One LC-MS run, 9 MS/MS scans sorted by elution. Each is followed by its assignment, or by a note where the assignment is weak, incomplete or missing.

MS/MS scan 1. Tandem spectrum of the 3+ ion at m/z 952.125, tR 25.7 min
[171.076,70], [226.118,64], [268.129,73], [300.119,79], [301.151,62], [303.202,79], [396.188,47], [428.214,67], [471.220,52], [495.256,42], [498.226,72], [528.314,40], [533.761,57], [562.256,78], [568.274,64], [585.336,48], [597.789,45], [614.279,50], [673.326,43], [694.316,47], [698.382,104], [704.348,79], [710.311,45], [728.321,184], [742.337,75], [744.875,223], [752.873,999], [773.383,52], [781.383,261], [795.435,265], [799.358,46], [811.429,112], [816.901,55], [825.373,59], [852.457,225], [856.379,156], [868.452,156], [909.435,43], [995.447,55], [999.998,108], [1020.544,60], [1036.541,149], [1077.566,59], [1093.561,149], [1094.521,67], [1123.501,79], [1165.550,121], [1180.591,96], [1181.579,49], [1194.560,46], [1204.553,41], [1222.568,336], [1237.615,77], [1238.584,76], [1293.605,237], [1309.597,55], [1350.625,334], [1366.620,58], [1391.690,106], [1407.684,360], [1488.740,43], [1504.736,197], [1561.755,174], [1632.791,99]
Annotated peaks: 303.20 y3+, 528.31 y5+, 585.34 y6+, 698.38 y7+, 795.44 y8+, 852.46 y9+, 1036.54 y11+, 1093.56 y12+, 1180.59 y13+, 1237.62 y14+, 1407.68 y16+, 704.35 y16++, 1504.74 y17+, 752.87 y17++, 1561.76 y18+, 781.38 y18++, 1632.79 y19+, 816.90 y19++, 1000.00 y23++, 909.44 y31+++, 742.34 b8+, 799.36 b9+, 856.38 b10+, 1123.50 b13+, 562.26 b13++, 1222.57 b14+, 1293.61 b15+, 1350.63 b16+, 1204.55 b14-H2O+, 171.08 internal-P(ox)G, 226.12 internal-PQ, 268.13 internal-GPP(ox), 300.12 internal-P(ox)GE, 396.19 internal-P(ox)GPQ, 428.21 internal-P(ox)GEK, 495.26 internal-PP(ox)GVAG, 614.28 internal-P(ox)GEKGE
Proposed peptide: GAP(ox)GEKGEGGPP(ox)GVAGPP(ox)GGSGP(ox)AGPP(ox)GPQGVK (40%); GAP(ox)GEKGEGGPP(ox)GVAGPP(ox)GGSGPAGP(ox)P(ox)GPQGVK (15%); another sequence or form (45%)
Same sequence; the site is what is uncertain.

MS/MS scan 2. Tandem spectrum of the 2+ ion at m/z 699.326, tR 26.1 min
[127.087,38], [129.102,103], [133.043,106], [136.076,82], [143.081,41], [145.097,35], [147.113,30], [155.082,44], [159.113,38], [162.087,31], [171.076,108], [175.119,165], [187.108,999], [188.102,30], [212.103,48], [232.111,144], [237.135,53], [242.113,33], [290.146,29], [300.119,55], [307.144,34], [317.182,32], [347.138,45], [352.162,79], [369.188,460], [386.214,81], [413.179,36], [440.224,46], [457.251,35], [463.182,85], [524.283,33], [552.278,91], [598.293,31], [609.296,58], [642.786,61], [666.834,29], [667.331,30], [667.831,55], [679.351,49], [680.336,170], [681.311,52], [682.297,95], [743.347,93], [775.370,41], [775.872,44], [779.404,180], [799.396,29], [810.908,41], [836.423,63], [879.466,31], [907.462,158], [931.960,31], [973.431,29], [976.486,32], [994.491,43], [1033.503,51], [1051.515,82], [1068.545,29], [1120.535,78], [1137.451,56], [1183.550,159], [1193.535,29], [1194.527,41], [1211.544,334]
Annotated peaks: 347.14 y3+, 187.11 b2+, 552.28 b5+, 609.30 b6+, 680.34 b7+, 779.40 b8+, 836.42 b9+, 907.46 b10+, 994.49 b11+, 1051.52 b12+, 1211.54 b13+, 976.49 b11-H2O+, 1033.50 b12-H2O+, 1193.54 b13-H2O+, 159.11 a2+, 524.28 a5+, 879.47 a10+, 1183.55 a13+, 237.14 internal-VH, 133.04 imm. C(cam)
Proposed peptide: SVEVHGAVGASGC(cam)PA (99%)

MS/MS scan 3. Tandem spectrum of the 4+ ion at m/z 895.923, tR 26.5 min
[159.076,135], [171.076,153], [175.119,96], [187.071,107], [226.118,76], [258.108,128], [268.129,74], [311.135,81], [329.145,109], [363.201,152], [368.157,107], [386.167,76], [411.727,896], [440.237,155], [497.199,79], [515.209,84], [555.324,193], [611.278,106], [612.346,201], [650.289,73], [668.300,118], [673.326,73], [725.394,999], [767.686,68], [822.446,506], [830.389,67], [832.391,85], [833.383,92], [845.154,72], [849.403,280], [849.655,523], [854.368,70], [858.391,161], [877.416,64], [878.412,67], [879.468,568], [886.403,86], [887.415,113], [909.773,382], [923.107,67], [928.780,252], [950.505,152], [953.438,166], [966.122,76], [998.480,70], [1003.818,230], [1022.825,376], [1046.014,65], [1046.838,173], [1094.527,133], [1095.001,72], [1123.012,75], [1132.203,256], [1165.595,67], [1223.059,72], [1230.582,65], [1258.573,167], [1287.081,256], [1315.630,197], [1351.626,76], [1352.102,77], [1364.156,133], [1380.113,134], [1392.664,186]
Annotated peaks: 175.12 y1+, 555.32 y5+, 612.35 y6+, 725.39 y7+, 363.20 y7++, 822.45 y8+, 411.73 y8++, 879.47 y9+, 440.24 y9++, 950.51 y10+, 1165.60 y13+, 1315.63 y28++, 877.42 y28+++, 1364.16 y29++, 909.77 y29+++, 1392.66 y30++, 928.78 y30+++, 1003.82 y32+++, 1022.83 y33+++, 1094.53 y36+++, 1132.20 y37+++, 849.40 y37++++, 187.07 b2+, 515.21 b6+, 854.37 b10+, 1380.11 b31++, 497.20 b6-H2O+, 159.08 a2+, 171.08 internal-P(ox)G, 226.12 internal-PQ, 258.11 internal-P(ox)GS, 268.13 internal-GPP(ox), 329.15 internal-P(ox)GSA, 386.17 internal-P(ox)GSAG, 849.66 y37++++ isotope
Proposed peptide: GEP(ox)GSAGPQGPP(ox)GPSGEEGKRGPNGEAGSAGPP(ox)GPP(ox)GLR (35%); another sequence or form (65%)

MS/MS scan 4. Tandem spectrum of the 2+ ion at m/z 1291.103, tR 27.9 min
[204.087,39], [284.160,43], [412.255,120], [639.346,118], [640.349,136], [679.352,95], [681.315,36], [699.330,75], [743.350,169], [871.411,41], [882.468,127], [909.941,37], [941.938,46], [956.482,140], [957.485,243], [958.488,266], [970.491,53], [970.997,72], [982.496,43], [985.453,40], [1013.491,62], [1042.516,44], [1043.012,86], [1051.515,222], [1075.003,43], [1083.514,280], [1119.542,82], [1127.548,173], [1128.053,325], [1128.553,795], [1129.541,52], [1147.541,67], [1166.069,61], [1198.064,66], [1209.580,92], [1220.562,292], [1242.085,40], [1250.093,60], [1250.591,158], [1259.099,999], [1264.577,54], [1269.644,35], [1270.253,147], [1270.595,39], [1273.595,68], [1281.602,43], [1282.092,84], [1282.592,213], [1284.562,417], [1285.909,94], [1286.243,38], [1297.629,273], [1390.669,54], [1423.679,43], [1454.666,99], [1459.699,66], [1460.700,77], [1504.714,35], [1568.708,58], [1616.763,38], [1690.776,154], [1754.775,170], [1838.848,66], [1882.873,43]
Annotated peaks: 743.35 y7+, 871.41 y9+, 985.45 y10+, 1284.56 y13+, 1454.67 y15+, 1568.71 y16+, 1754.78 y18+, 1882.87 y19+, 941.94 y19++, 1083.51 y22++, 1147.54 y24++, 1198.06 y25++, 699.33 b8+, 1013.49 b11+, 1297.63 b14+, 1838.85 b20+, 679.35 y7-CH4SO+, 1220.56 y13-CH4SO+, 1390.67 y15-CH4SO+, 1504.71 y16-CH4SO+, 1690.78 y18-CH4SO+, 909.94 y19-CH4SO++, 1051.52 y22-CH4SO++, 1075.00 y22-NH3++, 1166.07 y25-CH4SO++, 681.32 b8-H2O+, 1269.64 a14+, 1259.10 p-CH4SO++, 1282.09 p-H2O++, 1282.59 p-NH3++, 284.16 internal-P(ox)GL, 412.26 internal-P(ox)GLK
Proposed peptide: GETGAP(ox)GLKGENGLP(ox)GENGAP(ox)GPM(ox)GPR (20%); GETGAP(ox)GLKGENGLP(ox)GENGAP(ox)GP(ox)MGPR (5%); GETGAP(ox)GLKGENGLP(ox)GENGAP(ox)GPMGP(ox)R (5%); another sequence or form (70%)
Same sequence; the site is what is uncertain.

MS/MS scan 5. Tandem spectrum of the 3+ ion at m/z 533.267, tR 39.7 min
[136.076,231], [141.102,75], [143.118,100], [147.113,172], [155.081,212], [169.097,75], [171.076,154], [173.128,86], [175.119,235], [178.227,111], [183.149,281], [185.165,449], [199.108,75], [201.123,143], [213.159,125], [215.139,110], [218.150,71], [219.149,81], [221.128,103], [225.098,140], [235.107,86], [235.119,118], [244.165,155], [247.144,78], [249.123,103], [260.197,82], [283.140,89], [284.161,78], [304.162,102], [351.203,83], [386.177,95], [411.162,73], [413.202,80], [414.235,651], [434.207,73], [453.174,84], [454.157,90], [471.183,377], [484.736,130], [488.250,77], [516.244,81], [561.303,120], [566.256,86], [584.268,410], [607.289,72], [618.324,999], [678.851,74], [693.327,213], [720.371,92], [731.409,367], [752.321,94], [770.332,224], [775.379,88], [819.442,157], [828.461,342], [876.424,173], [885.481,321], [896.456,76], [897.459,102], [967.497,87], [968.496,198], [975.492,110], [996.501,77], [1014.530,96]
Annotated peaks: 147.11 y1+, 244.17 y2+, 414.24 y4+, 561.30 y5+, 618.32 y6+, 731.41 y7+, 828.46 y8+, 885.48 y9+, 1014.53 y10+, 471.18 b5+, 584.27 b6+, 770.33 b8+, 284.16 y3-NH3+, 199.11 y4-NH3++, 453.17 b5-H2O+, 454.16 b5-NH3+, 566.26 b6-H2O+, 752.32 b8-H2O+, 155.08 internal-GP, 171.08 internal-P(ox)G, 413.20 internal-P(ox)GIE
Proposed peptide: QGDP(ox)GIEGPIGFP(ox)GPK (70%); another sequence or form (30%)

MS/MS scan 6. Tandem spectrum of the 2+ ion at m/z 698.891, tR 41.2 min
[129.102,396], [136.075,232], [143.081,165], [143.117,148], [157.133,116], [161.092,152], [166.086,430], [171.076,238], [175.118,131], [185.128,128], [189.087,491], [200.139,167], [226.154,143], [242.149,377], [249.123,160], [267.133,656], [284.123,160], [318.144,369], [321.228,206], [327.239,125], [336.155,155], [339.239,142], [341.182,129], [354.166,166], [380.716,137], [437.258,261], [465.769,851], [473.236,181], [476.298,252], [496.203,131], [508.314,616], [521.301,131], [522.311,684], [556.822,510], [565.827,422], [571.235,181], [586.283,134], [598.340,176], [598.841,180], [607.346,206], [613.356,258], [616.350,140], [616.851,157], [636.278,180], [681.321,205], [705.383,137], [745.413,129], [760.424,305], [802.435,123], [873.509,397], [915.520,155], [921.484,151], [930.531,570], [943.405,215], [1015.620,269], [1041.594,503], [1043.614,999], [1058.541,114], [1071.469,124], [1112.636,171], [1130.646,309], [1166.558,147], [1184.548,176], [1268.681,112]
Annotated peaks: 166.09 y1+, 267.13 y2+, 354.17 y3+, 921.48 y8+, 1058.54 y9+, 1268.68 y11+, 226.15 b2+, 339.24 b3+, 476.30 b4+, 613.36 b5+, 760.42 b6+, 380.72 b6++, 873.51 b7+, 437.26 b7++, 930.53 b8+, 465.77 b8++, 1043.61 b9+, 522.31 b9++, 1130.65 b10+, 565.83 b10++, 616.35 b11++, 249.12 y2-H2O+, 336.16 y3-H2O+, 321.23 b3-H2O+, 1112.64 b10-H2O+, 556.82 b10-H2O++, 607.35 b11-H2O++, 1015.62 a9+, 161.09 internal-ST-CO, 171.08 internal-ST-H2O, 189.09 internal-ST, 745.41 internal-PIHHFL, 616.85 b11++ isotope
Proposed peptide: KPIHHFLGISTF (99%)

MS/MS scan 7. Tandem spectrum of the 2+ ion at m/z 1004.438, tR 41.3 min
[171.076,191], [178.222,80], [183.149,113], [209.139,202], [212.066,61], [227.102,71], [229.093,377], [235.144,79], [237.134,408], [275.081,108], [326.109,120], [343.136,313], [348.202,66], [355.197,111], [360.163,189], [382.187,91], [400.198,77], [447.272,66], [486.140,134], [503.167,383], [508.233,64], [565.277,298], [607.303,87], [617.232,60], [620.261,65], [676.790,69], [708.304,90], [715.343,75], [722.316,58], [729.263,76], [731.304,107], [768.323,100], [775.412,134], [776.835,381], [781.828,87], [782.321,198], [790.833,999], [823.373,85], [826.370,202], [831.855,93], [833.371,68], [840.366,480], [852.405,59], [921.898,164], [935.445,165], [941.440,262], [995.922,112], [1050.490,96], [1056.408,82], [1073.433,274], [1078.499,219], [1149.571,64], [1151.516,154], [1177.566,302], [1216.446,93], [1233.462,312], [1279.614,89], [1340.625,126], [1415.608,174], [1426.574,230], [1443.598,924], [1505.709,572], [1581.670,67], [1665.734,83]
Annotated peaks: 565.28 y4+, 775.41 y6+, 935.45 y7+, 1151.52 y9+, 1279.61 y10+, 1505.71 y12+, 1665.73 y13+, 833.37 y13++, 229.09 b2+, 343.14 b3+, 503.17 b4+, 729.26 b6+, 1073.43 b9+, 1233.46 b10+, 617.23 b10++, 1443.60 b12+, 790.83 b13++, 840.37 b14++, 921.90 b15++, 212.07 b2-NH3+, 326.11 b3-NH3+, 486.14 b4-NH3+, 1056.41 b9-NH3+, 1216.45 b10-NH3+, 1426.57 b12-NH3+, 781.83 b13-H2O++, 782.32 b13-NH3++, 831.86 b14-NH3++, 1415.61 a12+, 995.92 p-NH3++, 209.14 internal-HV-CO, 227.10 internal-PE, 237.13 internal-HV, 275.08 internal-NC(cam), 348.20 internal-PIH, 355.20 internal-PEK, 400.20 internal-HVY, 447.27 internal-PIHV, 508.23 internal-C(cam)PIH, 731.30 internal-PEKTDC(cam)
Proposed peptide: NNNC(cam)PEKTDC(cam)PIHVYF (99%)

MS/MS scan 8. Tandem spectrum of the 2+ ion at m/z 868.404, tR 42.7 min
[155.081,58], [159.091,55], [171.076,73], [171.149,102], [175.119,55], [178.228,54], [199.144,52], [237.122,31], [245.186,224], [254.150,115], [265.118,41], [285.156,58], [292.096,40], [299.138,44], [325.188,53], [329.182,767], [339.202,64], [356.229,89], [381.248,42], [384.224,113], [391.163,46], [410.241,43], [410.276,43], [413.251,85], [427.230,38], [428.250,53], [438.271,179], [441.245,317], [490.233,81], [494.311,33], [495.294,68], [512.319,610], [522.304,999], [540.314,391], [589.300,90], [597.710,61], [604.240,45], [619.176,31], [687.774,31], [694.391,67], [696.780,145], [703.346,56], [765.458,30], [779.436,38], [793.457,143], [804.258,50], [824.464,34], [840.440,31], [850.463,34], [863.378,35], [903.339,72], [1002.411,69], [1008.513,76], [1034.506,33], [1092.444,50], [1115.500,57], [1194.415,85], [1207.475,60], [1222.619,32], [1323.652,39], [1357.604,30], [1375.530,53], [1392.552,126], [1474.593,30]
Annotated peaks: 245.19 y2+, 199.14 b2+, 490.23 b5+, 589.30 b6+, 703.35 b7+, 863.38 b8+, 1092.44 b10+, 1207.48 b11+, 1392.55 b13+, 325.19 b4-H2O+, 1375.53 b13-NH3+, 1474.59 b14-NH3+, 171.15 a2+
Proposed peptide: VVSGM(ox)VNC(cam)NDDQGVLL (90%)

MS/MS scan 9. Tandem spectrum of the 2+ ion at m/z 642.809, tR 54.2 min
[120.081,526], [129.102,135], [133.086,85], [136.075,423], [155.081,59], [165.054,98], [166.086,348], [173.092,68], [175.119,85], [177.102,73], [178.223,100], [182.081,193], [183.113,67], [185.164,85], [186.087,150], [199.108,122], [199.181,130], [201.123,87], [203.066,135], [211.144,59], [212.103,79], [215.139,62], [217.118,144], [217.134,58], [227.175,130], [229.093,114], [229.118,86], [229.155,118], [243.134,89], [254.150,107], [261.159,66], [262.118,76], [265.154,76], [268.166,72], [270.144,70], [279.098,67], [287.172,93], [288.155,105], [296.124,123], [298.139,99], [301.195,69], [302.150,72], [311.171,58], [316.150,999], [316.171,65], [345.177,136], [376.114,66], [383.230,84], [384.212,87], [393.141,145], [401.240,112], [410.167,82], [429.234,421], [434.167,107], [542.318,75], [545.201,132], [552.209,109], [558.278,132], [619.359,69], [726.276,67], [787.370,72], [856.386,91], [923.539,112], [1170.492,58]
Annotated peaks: 182.08 y1+, 296.12 y2+, 410.17 y3+, 856.39 y7+, 203.07 b2+, 316.15 b3+, 429.23 b4+, 542.32 b5+, 279.10 y2-NH3+, 393.14 y3-NH3+, 726.28 y6-NH3+, 298.14 b3-H2O+, 288.16 a3+, 401.24 a4+, 199.18 internal-LL-CO, 201.12 internal-DL-CO, 215.14 internal-LE-CO, 227.18 internal-LL, 229.09 internal-NN, 229.12 internal-DL, 243.13 internal-LE, 262.12 internal-FN, 120.08 imm. F, 136.08 imm. Y
Proposed peptide: SDLLLEGFNNY (99%)

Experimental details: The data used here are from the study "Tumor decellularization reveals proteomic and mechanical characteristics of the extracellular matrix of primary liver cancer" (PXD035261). The sample analysed here came from Homo sapiens. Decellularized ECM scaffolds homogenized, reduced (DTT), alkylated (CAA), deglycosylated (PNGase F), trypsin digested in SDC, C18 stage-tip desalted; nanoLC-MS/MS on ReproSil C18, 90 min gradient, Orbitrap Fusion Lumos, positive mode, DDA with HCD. The enzyme used for digestion was trypsin. Mass spectrometer Orbitrap Fusion Lumos, fragmentation HCD.